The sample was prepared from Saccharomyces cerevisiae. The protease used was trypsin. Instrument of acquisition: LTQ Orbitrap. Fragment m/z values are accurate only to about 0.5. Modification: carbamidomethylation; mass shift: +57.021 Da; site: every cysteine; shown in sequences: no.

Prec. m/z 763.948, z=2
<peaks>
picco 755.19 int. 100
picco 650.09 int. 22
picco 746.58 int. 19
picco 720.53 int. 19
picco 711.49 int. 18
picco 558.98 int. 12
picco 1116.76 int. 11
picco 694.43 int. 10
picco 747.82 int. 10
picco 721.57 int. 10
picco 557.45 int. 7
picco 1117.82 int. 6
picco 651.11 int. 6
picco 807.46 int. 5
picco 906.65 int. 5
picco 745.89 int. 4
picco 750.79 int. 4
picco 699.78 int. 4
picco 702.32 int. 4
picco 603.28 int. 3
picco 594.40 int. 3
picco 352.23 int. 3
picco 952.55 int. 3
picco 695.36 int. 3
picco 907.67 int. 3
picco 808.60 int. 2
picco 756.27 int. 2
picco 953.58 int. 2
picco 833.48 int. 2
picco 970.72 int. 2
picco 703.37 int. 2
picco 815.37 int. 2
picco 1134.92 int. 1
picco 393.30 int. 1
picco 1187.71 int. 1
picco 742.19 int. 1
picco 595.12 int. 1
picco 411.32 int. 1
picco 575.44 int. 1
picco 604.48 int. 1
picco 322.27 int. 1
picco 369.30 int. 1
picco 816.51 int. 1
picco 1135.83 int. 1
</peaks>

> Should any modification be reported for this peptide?
No modification to report.

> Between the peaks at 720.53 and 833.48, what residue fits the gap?
A gap of 112.95 fits leucine or isoleucine (L/I), residue mass 113.08.

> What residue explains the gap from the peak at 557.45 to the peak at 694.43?
With a residue mass of 137.06, histidine (H) matches the gap of 136.98.

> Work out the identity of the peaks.
322.27 b3-H2O; 393.30 b4-H2O; 411.32 b4; 557.45 y4; 558.98 y9++; 594.40 y10++; 694.43 y5; 695.36 y5 isotope; 699.78 y12++; 720.53 b7; 721.57 b7 isotope; 755.19 parent-H2O++; 807.46 y6; 808.60 y6 isotope; 833.48 b8; 906.65 y7; 907.67 y7 isotope; 952.55 b9-H2O; 953.58 b9-H2O isotope; 1116.76 y9; 1117.82 y9 isotope

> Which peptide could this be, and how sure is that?
EPIAPIVIHPVWR (very strong, 99%)

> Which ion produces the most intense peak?
The peak at m/z 755.19 comes from parent-H2O++, that is, the whole peptide after loss of water.

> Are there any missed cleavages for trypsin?
No missed cleavages.